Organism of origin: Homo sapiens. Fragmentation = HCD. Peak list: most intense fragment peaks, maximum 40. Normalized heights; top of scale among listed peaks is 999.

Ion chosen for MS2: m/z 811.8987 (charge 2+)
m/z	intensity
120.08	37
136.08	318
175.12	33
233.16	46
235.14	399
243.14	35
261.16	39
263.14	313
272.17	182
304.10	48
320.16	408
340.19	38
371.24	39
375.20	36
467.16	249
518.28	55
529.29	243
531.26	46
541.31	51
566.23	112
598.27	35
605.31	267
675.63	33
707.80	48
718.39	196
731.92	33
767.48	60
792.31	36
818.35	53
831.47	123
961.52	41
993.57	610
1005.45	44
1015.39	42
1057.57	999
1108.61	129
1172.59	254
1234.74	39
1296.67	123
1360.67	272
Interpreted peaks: [(136.08, "imm Y"), (175.12, "y1"), (235.14, "a2"), (263.14, "b2"), (272.17, "y2"), (304.10, "internal GMD"), (320.16, "b3"), (340.19, "internal PEL"), (371.24, "y3"), (467.16, "internal YGMD"), (518.28, "y4"), (529.29, "y9²⁺"), (566.23, "b5"), (605.31, "y5"), (718.39, "y6"), (767.48, "y7-CH4SO"), (831.47, "y7"), (993.57, "y9-CH4SO"), (1057.57, "y9"), (1108.61, "y10-CH4SO"), (1172.59, "y10"), (1296.67, "y12-CH4SO"), (1360.67, "y12")]
Peptide: VYGMDPELLSM(ox)VPR
Reliability: 0.99
Chemical formula: C71H115N17O22S2
Calculated monoisotopic mass: 1621.7844 Da
Error: -1.0 ppm
From protein: Ubiquitin carboxyl-terminal hydrolase isozyme L3 (UCHL3, P15374)
Protein positions: 34-47
Measured neutral mass: 1621.783 Da
Stretches of unproven order: V1-Y2, P6-E7